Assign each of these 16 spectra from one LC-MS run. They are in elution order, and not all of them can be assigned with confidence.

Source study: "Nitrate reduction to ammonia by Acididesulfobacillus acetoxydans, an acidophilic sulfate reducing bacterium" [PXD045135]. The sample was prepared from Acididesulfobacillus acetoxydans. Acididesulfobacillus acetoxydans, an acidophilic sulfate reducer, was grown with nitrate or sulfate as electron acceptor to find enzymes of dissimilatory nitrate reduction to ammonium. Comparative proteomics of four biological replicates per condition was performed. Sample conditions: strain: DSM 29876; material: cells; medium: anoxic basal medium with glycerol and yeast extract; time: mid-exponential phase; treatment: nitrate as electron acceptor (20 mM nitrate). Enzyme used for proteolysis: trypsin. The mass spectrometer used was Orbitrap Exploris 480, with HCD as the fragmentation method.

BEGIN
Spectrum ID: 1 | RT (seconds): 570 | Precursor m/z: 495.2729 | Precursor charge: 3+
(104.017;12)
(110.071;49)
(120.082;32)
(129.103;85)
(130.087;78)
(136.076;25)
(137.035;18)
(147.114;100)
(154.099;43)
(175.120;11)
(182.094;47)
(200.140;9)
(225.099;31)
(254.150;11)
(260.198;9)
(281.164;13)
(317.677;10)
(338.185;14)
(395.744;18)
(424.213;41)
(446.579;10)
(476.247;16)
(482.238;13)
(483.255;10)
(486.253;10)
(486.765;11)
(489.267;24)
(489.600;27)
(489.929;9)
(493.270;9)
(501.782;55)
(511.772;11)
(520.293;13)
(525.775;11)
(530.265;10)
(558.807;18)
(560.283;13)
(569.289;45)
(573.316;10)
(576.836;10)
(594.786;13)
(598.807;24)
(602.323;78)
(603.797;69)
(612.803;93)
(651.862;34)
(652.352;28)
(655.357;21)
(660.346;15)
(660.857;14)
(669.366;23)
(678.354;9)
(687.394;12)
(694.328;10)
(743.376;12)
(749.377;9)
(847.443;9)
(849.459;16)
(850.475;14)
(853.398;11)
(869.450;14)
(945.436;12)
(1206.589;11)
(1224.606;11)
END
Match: no reliable match

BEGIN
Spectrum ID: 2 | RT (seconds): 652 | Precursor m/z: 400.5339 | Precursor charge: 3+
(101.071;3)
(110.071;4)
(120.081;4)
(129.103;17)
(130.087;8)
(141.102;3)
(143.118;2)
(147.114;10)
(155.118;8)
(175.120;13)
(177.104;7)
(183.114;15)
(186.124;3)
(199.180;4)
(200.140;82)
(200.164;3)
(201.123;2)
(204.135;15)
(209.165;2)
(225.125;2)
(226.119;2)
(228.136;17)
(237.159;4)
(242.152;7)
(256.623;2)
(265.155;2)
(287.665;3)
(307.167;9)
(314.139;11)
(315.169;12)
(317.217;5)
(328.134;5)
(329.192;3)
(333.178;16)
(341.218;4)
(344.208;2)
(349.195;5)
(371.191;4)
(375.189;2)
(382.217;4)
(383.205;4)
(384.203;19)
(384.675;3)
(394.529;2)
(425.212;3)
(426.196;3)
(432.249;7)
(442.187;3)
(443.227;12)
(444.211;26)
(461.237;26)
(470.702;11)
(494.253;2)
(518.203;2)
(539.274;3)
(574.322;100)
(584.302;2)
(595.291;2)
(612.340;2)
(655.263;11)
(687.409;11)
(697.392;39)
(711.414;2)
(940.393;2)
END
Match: DMRDHLN(deam)GIK
Estimated confidence: 80%
Next best: none of these - 20%
Annotated peaks: 110.071 = H immonium; 129.103 = y1-H2O; 130.087 = y1-NH3; 147.114 = y1; 317.217 = y3; 328.134 = b5++; 333.178 = y6-NH3++; 384.675 = b6++; 394.529 = precursor-H2O+++; 432.249 = y4; 442.187 = b7++; 470.702 = b8++; 518.203 = b4; 655.263 = b5; 940.393 = b8

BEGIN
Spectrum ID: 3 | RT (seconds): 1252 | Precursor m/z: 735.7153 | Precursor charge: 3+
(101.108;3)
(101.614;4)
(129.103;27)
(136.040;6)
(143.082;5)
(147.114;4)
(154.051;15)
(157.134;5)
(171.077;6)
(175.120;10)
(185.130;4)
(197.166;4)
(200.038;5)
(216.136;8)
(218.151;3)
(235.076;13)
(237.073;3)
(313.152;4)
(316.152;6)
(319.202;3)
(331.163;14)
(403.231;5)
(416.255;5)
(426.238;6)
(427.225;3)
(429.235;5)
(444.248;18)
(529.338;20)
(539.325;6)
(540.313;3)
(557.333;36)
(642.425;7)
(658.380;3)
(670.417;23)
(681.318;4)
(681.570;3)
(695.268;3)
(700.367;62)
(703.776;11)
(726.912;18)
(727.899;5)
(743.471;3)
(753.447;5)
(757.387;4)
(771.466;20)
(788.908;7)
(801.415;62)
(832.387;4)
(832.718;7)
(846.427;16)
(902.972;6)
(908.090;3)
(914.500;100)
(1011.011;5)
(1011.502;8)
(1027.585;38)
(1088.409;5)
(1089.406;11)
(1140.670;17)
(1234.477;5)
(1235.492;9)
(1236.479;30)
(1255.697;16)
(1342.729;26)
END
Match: ALSELN(deam)GASGEEKPVRDYLR
Estimated confidence: 75%
Next best: none of these - 25%
Annotated peaks: 101.108 = K immonium; 157.134 = a2; 175.120 = y1; 185.130 = b2; 757.387 = b8; 788.908 = y14++; 846.427 = y15++; 902.972 = y16++; 1011.011 = y18++

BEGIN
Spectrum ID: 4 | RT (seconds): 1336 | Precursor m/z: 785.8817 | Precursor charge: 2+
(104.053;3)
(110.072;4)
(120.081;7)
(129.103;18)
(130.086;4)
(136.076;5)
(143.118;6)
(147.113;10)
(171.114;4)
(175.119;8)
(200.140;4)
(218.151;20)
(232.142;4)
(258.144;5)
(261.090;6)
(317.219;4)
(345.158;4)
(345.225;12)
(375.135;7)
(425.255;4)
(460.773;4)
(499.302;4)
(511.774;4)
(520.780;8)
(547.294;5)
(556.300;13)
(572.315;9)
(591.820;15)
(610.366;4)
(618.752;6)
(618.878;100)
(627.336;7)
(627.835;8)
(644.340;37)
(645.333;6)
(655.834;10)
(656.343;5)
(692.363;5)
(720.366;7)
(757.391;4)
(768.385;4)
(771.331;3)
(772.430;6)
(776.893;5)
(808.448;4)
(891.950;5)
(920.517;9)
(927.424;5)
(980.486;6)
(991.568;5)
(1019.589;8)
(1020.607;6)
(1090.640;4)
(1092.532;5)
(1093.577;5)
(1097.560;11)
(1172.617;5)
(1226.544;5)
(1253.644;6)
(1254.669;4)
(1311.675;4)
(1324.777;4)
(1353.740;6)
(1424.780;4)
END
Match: MENVN(-nh3)DLKPSDIGR
Estimated confidence: 70%
Next best: none of these - 30%
Annotated peaks: 104.053 = M immonium; 175.119 = y1; 232.142 = y2; 261.090 = b2; 345.225 = y3; 375.135 = b3; 547.294 = y5; 644.340 = y6; 655.834 = y12++; 720.366 = y13++; 772.430 = y7; 927.424 = b8; 1097.560 = y10; 1226.544 = b11

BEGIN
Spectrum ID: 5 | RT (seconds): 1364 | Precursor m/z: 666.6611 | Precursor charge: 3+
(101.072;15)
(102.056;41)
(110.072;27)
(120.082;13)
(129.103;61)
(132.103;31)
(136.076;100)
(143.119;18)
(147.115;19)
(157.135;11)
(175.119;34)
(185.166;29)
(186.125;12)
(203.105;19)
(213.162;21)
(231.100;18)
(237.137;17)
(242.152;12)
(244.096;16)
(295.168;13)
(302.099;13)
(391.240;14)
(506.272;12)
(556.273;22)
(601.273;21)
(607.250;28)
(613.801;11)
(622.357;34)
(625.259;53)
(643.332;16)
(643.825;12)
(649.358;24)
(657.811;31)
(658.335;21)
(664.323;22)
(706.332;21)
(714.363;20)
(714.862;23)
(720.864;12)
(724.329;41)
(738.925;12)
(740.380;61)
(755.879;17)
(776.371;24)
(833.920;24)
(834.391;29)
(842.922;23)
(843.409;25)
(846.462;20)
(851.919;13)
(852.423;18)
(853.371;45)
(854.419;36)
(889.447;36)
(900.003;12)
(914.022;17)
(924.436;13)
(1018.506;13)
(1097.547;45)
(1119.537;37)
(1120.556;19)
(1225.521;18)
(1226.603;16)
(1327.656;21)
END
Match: GKDEDTHPSPHLLTSSYL selected as M+1
Estimated confidence: 65%
Next best: none of these - 35%
Annotated peaks: 102.056 = E immonium; 110.072 = H immonium; 132.103 = y1; 136.076 = Y immonium; 186.125 = b2; 295.168 = y2; 601.273 = b11++; 657.811 = b12++; 714.363 = b13++; 714.862 = b13++ iso1; 755.879 = b14-H2O++; 842.922 = b16-H2O++; 843.409 = b16-NH3++; 851.919 = b16++; 852.423 = b16++ iso1; 924.436 = b17-H2O++

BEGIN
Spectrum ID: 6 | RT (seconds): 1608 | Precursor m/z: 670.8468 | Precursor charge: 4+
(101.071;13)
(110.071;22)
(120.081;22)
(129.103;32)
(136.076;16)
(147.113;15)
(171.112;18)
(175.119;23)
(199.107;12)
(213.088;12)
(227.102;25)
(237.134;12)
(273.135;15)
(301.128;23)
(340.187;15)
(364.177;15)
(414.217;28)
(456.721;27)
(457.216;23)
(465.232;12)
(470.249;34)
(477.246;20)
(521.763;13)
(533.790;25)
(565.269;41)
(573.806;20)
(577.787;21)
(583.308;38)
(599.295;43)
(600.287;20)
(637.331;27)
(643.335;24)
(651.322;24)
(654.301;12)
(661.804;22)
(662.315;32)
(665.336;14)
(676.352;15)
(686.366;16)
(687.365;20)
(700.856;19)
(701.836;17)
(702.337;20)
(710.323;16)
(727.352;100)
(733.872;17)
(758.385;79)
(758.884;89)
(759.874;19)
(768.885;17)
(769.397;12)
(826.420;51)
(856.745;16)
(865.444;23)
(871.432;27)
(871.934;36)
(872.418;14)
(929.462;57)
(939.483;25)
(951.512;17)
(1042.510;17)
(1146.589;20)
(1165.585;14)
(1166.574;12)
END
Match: IGAGHLHPH(ox)FAFVDPELVQESHAR
Estimated confidence: 40%
Next best: IGAGH(ox)LHPHFAFVDPELVQESHAR - 15%; IGAGHLH(ox)PHFAFVDPELVQESHAR - 15%; IGAGHLHP(ox)HFAFVDPELVQESHAR - 5%; none of these - 25%
The site of the modification is ambiguous.
Annotated peaks for the leading candidate: 101.071 = Q immonium; 110.071 = H immonium; 120.081 = F immonium; 171.112 = b2; 175.119 = y1; 340.187 = PEL internal; 364.177 = y6++; 470.249 = y4; 577.787 = b11++; 583.308 = y10++; 599.295 = y5; 651.322 = b12++; 686.366 = b7; 700.856 = b13++; 710.323 = y6-NH3; 727.352 = y6; 758.385 = b14++; 758.884 = b14++ iso1; 826.420 = y7; 871.432 = b16++; 871.934 = b16++ iso1; 939.483 = y8; 1165.585 = y10

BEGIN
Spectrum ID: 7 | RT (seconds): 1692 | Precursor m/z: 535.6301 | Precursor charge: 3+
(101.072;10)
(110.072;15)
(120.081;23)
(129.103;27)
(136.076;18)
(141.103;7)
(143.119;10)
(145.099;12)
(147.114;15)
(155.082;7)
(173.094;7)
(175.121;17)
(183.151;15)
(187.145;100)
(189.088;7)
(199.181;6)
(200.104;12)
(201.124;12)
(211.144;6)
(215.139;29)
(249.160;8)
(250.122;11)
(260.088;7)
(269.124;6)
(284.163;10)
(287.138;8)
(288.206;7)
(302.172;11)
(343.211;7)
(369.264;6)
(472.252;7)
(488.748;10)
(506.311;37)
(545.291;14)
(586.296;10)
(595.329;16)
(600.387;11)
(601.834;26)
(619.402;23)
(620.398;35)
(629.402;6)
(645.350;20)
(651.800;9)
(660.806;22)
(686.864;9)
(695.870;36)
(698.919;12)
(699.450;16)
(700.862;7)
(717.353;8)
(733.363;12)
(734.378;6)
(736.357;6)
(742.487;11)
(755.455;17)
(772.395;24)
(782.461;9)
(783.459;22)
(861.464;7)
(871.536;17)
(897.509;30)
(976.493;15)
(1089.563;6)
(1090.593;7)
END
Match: TLTSLIDKFNATH(ox)K
Estimated confidence: 70%
Next best: none of these - 30%
Annotated peaks: 110.072 = H immonium; 120.081 = F immonium; 129.103 = y1-H2O; 147.114 = y1; 187.145 = a2; 215.139 = b2; 269.124 = NAT-H2O internal; 284.163 = LTS-H2O internal; 287.138 = NAT internal; 302.172 = LTS internal; 472.252 = y4; 488.748 = y8++; 545.291 = y9++; 586.296 = y5; 601.834 = y10++; 645.350 = y11++; 686.864 = y12-H2O++; 695.870 = y12++; 733.363 = y6; 861.464 = y7; 976.493 = y8; 1089.563 = y9

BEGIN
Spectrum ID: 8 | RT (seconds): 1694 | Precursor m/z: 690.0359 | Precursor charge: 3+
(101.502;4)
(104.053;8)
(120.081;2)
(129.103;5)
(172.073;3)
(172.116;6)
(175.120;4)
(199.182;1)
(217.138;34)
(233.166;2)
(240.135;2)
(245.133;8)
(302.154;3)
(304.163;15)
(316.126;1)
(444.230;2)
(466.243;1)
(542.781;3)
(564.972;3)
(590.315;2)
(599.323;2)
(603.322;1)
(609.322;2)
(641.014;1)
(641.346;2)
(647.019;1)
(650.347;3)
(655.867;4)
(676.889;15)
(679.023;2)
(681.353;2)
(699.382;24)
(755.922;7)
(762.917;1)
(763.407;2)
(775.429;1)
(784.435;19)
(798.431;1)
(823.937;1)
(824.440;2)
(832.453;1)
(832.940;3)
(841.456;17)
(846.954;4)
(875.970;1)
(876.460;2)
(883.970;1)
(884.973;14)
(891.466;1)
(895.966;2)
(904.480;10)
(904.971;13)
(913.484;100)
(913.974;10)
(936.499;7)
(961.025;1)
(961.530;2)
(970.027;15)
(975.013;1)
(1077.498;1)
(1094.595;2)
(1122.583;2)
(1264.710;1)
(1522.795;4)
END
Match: unassigned

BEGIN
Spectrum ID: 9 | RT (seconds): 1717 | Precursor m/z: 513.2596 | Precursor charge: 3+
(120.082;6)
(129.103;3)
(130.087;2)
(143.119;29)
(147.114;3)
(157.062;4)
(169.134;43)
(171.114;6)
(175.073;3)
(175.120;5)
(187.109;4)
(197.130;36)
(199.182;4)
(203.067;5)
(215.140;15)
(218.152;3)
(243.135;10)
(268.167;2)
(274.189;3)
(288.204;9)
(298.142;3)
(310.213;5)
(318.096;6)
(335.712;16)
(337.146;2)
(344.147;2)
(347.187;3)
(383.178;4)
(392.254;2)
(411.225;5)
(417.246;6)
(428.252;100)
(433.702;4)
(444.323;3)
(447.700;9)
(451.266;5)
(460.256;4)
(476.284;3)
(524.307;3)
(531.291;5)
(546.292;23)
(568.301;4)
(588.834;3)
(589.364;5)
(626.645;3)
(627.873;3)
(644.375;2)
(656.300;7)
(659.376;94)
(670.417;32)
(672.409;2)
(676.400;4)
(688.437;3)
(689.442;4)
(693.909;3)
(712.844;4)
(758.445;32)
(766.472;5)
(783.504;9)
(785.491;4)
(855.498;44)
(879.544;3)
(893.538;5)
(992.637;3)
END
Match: ILSGLQDEIAGEVR plus a calcium ion in place of two protons (+37.947 Da), site not determined
Estimated confidence: 40%
Next best: none of these - 60%
Annotated peaks: 175.120 = y1; 199.182 = a2; 274.189 = y2; 460.256 = y4; 531.291 = y5; 644.375 = y6; 656.300 = y12++; 712.844 = y13++

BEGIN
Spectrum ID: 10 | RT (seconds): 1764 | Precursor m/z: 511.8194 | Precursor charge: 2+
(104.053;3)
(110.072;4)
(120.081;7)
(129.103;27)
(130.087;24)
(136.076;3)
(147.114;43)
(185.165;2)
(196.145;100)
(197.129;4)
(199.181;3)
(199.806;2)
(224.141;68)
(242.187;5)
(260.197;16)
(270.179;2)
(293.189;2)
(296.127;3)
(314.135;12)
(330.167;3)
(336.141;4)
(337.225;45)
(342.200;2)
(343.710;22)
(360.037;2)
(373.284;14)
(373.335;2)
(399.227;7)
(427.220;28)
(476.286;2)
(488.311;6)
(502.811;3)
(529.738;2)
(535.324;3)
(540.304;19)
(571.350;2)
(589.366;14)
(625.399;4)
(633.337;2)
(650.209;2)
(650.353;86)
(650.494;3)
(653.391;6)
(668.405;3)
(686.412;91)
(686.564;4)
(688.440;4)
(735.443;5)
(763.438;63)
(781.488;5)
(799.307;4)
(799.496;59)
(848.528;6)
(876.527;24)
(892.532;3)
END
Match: unidentified

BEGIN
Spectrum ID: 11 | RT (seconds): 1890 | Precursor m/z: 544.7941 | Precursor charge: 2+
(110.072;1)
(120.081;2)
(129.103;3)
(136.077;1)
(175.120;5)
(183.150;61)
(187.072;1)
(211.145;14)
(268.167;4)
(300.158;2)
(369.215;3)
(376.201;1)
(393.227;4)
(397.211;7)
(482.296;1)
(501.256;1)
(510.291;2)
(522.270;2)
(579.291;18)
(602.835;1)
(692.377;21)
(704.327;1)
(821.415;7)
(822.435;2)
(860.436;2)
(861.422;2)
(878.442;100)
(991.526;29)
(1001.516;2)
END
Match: PIGELGEFAR
Estimated confidence: 99%
Chemical formula: C49H77N13O15; Matched intensity: 96%; Bond coverage: 8 of 9
Annotated peaks: 120.081 = F immonium; 175.120 = y1; 183.150 = a2; 187.072 = GE internal; 211.145 = b2; 268.167 = b3; 300.158 = IGE internal; 369.215 = a4; 376.201 = y3-NH3; 393.227 = y3; 397.211 = b4; 482.296 = a5; 510.291 = b5; 522.270 = y4; 579.291 = y5; 692.377 = y6; 821.415 = y7; 860.436 = y8-H2O; 861.422 = y8-NH3; 878.442 = y8; 991.526 = y9

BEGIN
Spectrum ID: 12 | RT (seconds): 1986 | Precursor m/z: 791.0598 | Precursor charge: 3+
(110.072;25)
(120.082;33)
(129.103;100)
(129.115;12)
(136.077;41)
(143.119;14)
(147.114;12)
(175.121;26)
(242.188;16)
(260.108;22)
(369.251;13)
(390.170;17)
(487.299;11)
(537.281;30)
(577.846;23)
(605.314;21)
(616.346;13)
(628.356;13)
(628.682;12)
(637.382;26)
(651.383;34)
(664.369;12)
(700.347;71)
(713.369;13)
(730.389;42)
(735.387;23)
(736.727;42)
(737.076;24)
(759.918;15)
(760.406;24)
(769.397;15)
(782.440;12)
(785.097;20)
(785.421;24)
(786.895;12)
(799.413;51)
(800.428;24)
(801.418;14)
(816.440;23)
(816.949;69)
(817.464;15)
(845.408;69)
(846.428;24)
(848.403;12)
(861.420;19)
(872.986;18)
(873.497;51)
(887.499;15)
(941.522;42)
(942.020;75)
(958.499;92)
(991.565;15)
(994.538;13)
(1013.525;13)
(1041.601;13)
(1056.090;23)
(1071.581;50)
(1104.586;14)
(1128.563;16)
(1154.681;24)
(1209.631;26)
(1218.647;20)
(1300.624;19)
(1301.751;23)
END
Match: GIKFQN(deam)GDPLTADDVVYTFNR
Estimated confidence: 80%
Next best: GIKFQ(deam)NGDPLTADDVVYTFNR - 10%
The site of the modification is ambiguous.
Annotated peaks for the leading candidate: 120.082 = F immonium; 129.115 = R immonium; 136.077 = Y immonium; 143.119 = a2; 175.121 = y1; 537.281 = y4; 700.347 = y5; 786.895 = b15++; 799.413 = y6; 861.420 = b8; 1013.525 = y8; 1300.624 = y11

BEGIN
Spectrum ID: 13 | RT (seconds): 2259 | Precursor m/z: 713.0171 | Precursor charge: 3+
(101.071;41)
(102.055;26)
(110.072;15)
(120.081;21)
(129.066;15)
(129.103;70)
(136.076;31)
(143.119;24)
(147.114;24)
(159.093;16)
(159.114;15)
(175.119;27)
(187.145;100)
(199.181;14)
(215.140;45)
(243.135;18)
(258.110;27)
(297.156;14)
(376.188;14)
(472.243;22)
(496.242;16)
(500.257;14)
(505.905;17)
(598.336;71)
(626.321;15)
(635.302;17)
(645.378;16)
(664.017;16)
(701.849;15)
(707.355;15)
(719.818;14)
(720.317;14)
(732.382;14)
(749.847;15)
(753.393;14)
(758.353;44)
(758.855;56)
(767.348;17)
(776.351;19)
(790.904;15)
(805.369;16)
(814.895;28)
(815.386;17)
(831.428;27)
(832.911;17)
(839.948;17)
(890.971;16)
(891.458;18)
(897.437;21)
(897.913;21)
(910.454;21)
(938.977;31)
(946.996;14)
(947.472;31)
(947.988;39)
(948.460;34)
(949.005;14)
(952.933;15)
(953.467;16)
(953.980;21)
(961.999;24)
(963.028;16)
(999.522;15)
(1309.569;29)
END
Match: TLQEILETEMSDHLGYEK selected as M+1
Estimated confidence: 90%
Chemical formula: C92H146N22O34S; Matched intensity: 37%; Bond coverage: 9 of 17
Annotated peaks: 101.071 = Q immonium; 102.055 = E immonium; 110.072 = H immonium; 129.103 = y1-H2O; 136.076 = Y immonium; 147.114 = y1; 187.145 = a2; 215.140 = b2; 472.243 = b4; 496.242 = y4; 719.818 = y12++; 720.317 = y12++ iso1; 767.348 = y13-H2O++; 776.351 = y13++; 832.911 = y14++; 897.437 = y15++; 948.460 = y8; 952.933 = y16-NH3++; 1309.569 = y11

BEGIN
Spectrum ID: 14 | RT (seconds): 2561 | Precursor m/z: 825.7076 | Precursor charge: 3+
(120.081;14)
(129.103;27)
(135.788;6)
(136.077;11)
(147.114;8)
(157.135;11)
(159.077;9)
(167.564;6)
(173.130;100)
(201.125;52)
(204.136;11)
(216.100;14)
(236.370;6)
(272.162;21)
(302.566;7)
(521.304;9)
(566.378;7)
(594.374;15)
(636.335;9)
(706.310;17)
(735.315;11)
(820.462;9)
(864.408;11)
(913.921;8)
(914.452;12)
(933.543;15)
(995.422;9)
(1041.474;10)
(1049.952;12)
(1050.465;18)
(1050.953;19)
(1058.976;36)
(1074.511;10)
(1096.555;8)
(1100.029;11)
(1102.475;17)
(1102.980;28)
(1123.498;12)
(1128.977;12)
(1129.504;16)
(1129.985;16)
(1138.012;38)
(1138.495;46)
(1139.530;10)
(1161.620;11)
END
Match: SIASPGESYFSMIKGMDDVFAGK, carrying a calcium ion in place of two protons (+37.947 Da) at an undetermined site
Estimated confidence: 40%
Next best: none of these - 60%
Annotated peaks: 120.081 = F immonium; 129.103 = y1-H2O; 136.077 = Y immonium; 147.114 = y1; 159.077 = AS internal; 173.130 = a2; 201.125 = b2; 204.136 = y2; 272.162 = b3; 521.304 = y5; 636.335 = y6; 864.408 = y8-H2O; 1049.952 = y19-H2O++; 1050.465 = y19-NH3++; 1058.976 = y19++; 1102.475 = y20++; 1102.980 = y20++ iso1; 1128.977 = y21-H2O++; 1129.504 = y21-NH3++; 1138.012 = y21++

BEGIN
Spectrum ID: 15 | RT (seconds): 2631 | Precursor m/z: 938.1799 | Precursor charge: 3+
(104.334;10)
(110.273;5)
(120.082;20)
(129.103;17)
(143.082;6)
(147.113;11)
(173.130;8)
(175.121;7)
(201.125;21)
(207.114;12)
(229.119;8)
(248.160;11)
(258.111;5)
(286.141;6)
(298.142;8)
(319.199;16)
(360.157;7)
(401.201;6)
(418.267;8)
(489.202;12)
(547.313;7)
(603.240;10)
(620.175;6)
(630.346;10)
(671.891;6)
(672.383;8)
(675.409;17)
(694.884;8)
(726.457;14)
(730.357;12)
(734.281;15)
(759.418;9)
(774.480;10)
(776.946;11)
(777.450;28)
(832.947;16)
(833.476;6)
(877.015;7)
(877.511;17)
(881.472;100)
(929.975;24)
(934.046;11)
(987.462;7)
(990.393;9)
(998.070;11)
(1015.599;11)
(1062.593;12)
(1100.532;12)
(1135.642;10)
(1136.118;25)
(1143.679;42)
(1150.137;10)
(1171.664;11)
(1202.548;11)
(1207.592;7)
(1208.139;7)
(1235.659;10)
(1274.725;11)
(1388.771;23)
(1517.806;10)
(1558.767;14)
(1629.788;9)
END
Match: AAAEQAFQ(deam)ELSIPIPGEEYLRLPLR
Estimated confidence: 45%
Next best: AAAEQAFQELSIPIPGEEYLRLPLR selected as M+1 - 30%; none of these - 25%
Either deamidation, or the instrument picked a heavier isotope.
Annotated peaks for the leading candidate: 120.082 = F immonium; 143.082 = b2; 175.121 = y1; 671.891 = y11++; 776.946 = y13++; 833.476 = y14++; 877.015 = y15++; 998.070 = y17++; 1062.593 = y18++; 1136.118 = y19++; 1171.664 = y20++; 1235.659 = y21++

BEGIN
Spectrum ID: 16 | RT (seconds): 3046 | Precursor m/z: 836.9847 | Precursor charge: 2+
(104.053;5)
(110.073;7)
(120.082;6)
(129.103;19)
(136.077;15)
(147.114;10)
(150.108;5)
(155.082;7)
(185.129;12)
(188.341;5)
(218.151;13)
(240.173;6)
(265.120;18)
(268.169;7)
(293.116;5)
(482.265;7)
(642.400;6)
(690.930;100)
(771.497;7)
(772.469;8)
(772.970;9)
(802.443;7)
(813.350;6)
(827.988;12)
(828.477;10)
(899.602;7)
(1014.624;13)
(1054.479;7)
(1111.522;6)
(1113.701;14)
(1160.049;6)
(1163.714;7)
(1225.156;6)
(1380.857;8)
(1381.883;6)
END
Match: EYPGIVDKVVELLAK
Estimated confidence: 99%
Chemical formula: C78H129N17O23; Matched intensity: 78%; Bond coverage: 9 of 14
Annotated peaks: 129.103 = y1-H2O; 136.077 = Y immonium; 147.114 = y1; 155.082 = PG internal; 185.129 = LA internal; 218.151 = y2; 265.120 = a2; 268.169 = PGI internal; 293.116 = b2; 482.265 = PGIVD internal; 642.400 = y12++; 690.930 = y13++; 771.497 = y7; 772.469 = y14++; 772.970 = y14++ iso1; 827.988 = precursor-H2O++; 828.477 = precursor-NH3++; 899.602 = y8; 1014.624 = y9; 1113.701 = y10; 1380.857 = y13